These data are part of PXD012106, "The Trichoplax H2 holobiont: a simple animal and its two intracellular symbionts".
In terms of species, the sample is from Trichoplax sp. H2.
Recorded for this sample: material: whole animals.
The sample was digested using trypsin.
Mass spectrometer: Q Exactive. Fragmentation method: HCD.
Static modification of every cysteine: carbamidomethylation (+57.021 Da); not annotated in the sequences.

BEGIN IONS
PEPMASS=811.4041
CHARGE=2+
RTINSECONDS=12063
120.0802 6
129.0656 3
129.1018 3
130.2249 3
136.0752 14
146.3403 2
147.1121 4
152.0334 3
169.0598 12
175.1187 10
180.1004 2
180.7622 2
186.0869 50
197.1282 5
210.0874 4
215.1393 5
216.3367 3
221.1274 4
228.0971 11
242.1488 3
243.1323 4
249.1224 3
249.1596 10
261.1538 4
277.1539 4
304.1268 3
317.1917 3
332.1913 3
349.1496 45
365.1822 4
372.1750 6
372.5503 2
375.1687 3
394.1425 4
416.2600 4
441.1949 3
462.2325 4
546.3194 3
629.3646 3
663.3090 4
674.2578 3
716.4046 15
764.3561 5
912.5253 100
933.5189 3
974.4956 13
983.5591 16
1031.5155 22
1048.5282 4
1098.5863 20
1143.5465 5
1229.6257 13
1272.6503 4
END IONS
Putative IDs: {"GSTFMDAPVSGGVVAAR": "almost certain, 99%"}
Mods: none
Calculated mass: 1620.7930 Da
Order not fixed by the main ion series: G1-F4, P8-V9, G11-V13
Ion assignments: imm F at 120.08; y1 at 175.12; int(PV) at 197.13; int(TF-28) at 221.13; b3-18 at 228.10; int(VAA) at 242.15; int(TF) at 249.12; y3 at 317.19; b4-18 at 375.17; int(FMD) at 394.14; y4 at 416.26; y7 at 629.36; y8 at 716.40; y10 at 912.53; y11 at 983.56; y12 at 1098.59; y13 at 1229.63